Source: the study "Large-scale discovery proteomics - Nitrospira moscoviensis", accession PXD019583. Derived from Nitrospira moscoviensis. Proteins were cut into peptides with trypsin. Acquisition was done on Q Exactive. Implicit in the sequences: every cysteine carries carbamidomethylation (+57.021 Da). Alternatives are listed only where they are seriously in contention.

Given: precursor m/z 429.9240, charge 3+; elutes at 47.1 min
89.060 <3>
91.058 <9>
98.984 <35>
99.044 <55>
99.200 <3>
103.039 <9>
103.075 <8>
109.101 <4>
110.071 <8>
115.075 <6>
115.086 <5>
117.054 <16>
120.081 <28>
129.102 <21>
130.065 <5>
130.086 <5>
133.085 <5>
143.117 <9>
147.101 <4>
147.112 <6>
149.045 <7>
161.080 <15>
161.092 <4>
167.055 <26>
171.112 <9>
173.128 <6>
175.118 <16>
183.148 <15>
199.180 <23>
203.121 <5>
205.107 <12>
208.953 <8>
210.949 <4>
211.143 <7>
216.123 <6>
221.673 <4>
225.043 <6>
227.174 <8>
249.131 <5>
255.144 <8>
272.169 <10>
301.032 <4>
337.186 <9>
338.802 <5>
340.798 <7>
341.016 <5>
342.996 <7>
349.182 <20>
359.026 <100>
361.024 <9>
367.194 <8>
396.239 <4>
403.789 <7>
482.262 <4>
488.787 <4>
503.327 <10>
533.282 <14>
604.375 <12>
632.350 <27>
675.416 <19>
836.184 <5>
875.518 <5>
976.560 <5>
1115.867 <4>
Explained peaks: 175.118 [y1 +R], 503.327 [y4 +SLK], 604.375 [y5 +T], 675.416 [y6 +A], 875.518 [y8 +SI], 976.560 [y9 +T], 488.787 [y9++], 396.239 [y11+++ +PL], 482.262 [b5-H2O], 171.112 [a2]
Leading candidate: TPLTSIATSLKR
Match probability: 90%
Chemical formula: C56H102N16O18
Calculated mass: 1286.7558 Da
Explained intensity: 12%
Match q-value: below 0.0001
Measured neutral mass: 1286.750 Da